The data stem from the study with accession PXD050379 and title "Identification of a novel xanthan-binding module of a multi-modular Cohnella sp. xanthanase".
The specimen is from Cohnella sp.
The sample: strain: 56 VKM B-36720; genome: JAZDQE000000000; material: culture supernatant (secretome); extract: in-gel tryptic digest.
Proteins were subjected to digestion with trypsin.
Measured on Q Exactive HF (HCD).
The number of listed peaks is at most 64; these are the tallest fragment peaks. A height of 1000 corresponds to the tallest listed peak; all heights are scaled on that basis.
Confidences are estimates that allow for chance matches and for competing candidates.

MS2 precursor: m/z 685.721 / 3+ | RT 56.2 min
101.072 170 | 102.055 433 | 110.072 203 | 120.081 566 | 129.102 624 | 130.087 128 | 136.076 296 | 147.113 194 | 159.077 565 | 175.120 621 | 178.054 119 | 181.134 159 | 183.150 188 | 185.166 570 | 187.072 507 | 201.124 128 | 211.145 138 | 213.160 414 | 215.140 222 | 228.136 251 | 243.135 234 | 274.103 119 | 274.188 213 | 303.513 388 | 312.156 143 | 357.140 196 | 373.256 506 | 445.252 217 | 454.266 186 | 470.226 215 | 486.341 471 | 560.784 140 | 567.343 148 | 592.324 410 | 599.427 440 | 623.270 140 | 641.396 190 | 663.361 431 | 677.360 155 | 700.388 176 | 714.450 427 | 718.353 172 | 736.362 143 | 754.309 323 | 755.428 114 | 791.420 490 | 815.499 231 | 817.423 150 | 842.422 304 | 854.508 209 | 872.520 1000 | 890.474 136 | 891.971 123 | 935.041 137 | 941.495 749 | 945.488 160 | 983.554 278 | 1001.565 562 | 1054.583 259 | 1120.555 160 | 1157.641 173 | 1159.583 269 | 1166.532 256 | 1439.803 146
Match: DASTLKPEVLEGTDLIVVR, 99%
Calculated mass: 2054.1259 Da
From protein: 3-isopropylmalate dehydrogenase (leuB, A0ABT6TKA6)
Protein positions: 118-136
Neutral mass: 2054.141 Da
Order not shown by the fragments: D1-A2, T4-K6, P7-E8
Identified fragments: {"175.12": "y1", "274.19": "y2", "373.26": "y3", "486.34": "y4", "599.43": "y5", "714.45": "y6", "815.50": "y7", "872.52": "y8", "1001.57": "y9", "1439.80": "y13", "935.04": "y17++", "187.07": "b2", "274.10": "b3", "842.42": "b8", "941.50": "b9", "1054.58": "b10", "854.51": "y8-H2O", "983.55": "y9-H2O", "357.14": "b4-H2O", "470.23": "b5-H2O", "159.08": "a2", "185.17": "internal VL-CO", "213.16": "internal VL", "215.14": "internal TL", "243.14": "internal LE", "454.27": "internal KPEV", "102.06": "immonium E"}